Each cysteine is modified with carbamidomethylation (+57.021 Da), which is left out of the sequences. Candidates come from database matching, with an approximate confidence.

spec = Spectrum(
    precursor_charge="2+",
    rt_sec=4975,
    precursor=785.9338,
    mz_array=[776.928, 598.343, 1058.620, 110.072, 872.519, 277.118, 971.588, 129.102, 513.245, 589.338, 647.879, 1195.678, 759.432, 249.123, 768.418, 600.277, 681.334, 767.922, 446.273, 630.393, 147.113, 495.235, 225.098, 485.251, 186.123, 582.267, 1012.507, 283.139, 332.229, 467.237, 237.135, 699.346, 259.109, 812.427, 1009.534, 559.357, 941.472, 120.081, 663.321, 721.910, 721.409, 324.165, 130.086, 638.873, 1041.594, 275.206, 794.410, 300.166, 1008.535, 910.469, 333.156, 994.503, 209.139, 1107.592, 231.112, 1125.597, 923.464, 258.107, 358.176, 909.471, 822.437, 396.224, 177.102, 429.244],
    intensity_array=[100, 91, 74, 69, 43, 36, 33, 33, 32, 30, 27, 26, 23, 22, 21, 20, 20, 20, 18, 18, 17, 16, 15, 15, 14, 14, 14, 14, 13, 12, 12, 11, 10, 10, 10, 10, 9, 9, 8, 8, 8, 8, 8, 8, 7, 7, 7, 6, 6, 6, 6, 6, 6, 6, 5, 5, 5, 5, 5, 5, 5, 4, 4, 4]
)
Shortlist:
1) EFVHSVIEALNGKK [0.99]
Modified residues: none; Formula: C71H115N19O21; Calculated monoisotopic mass: 1569.8515 Da; Backbone bonds with an ion: 13 of 13; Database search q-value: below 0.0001; Measured neutral mass: 1569.853 Da
Labelled peaks:
110.072 immonium H
120.081 immonium F
129.102 y1-H2O
130.086 y1-NH3
147.113 y1
186.123 internal GK
209.139 internal VH-CO
225.098 internal HS
237.135 internal VH
249.123 a2
259.109 b2-H2O
275.206 y2
277.118 b2
300.166 internal NGK
324.165 internal VHS
332.229 y3
358.176 b3-H2O
429.244 y4-NH3
446.273 y4
485.251 a4
495.235 b4-H2O
513.245 b4
559.357 y5
582.267 b5-H2O
589.338 y11-H2O++
598.343 y11++
600.277 b5
630.393 y6
638.873 y12-H2O++
647.879 y12++
681.334 b6-H2O
699.346 b6
721.409 y13++
721.910 y13++ isotope
759.432 y7
776.928 precursor-H2O++
812.427 b7
872.519 y8
923.464 b8-H2O
941.472 b8
971.588 y9
994.503 b9-H2O
1012.507 b9
1041.594 y10-NH3
1058.620 y10
1107.592 b10-H2O
1125.597 b10
1195.678 y11

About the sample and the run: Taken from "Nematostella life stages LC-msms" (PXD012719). This sample is of Nematostella vectensis origin. The digesting enzyme was trypsin. Acquisition details: instrument Q Exactive, fragmentation HCD.